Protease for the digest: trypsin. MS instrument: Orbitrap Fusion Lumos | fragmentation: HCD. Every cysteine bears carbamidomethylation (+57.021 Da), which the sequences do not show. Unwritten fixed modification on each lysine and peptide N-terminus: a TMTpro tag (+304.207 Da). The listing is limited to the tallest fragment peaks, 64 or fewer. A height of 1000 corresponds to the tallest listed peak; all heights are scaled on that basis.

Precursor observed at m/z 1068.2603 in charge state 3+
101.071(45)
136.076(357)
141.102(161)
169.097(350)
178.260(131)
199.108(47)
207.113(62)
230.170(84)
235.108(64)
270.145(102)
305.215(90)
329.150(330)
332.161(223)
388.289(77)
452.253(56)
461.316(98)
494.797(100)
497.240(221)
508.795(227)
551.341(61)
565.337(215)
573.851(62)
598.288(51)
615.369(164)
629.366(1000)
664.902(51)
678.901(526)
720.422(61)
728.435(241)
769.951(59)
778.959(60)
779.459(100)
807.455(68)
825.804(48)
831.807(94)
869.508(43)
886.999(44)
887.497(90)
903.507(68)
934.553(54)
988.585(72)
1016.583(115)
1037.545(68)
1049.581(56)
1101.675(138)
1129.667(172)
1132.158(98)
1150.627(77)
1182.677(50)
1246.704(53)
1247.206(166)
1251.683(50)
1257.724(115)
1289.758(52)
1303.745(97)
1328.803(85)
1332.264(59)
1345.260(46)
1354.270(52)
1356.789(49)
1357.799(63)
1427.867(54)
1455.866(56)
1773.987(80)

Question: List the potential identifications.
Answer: RPNSGSLIQVVTTDGKTELTPAYF (99%)

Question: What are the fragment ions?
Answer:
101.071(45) Q immonium
136.076(357) Y immonium
141.102(161) internal-PA-CO
169.097(350) internal-PA
178.260(131) unknown
199.108(47) internal-TP
207.113(62) internal-AY-CO
230.170(84) unknown
235.108(64) internal-AY
270.145(102) internal-TPA
305.215(90) tag ion
329.150(330) y2
332.161(223) internal-PAY
388.289(77) unknown
452.253(56) b6^2+
461.316(98) b1
494.797(100) unknown
497.240(221) y4
508.795(227) b7^2+
551.341(61) unknown
565.337(215) b8^2+
573.851(62) unknown
598.288(51) y5
615.369(164) unknown
629.366(1000) b9^2+
664.902(51) unknown
678.901(526) b10^2+
720.422(61) internal-GKTE
728.435(241) b11^2+
769.951(59) b12-H2O^2+
778.959(60) b12^2+
779.459(100) b12^2+ isotope
807.455(68) unknown
825.804(48) unknown
831.807(94) unknown
869.508(43) unknown
886.999(44) b14^2+
887.497(90) b14^2+ isotope
903.507(68) unknown
934.553(54) unknown
988.585(72) a7
1016.583(115) b7
1037.545(68) unknown
1049.581(56) unknown
1101.675(138) a8
1129.667(172) b8
1132.158(98) unknown
1150.627(77) unknown
1182.677(50) unknown
1246.704(53) b18^2+
1247.206(166) unknown
1251.683(50) unknown
1257.724(115) b9
1289.758(52) unknown
1303.745(97) unknown
1328.803(85) a10
1332.264(59) unknown
1345.260(46) b20-NH3^2+
1354.270(52) unknown
1356.789(49) b10
1357.799(63) b10 isotope
1427.867(54) a11
1455.866(56) b11
1773.987(80) unknown

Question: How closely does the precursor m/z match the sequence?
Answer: From the calculated m/z, 1068.2583, an error of +1.9 ppm follows.

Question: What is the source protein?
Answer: Dihydropteridine reductase (Qdpr, Q8BVI4), residues 218 to 241.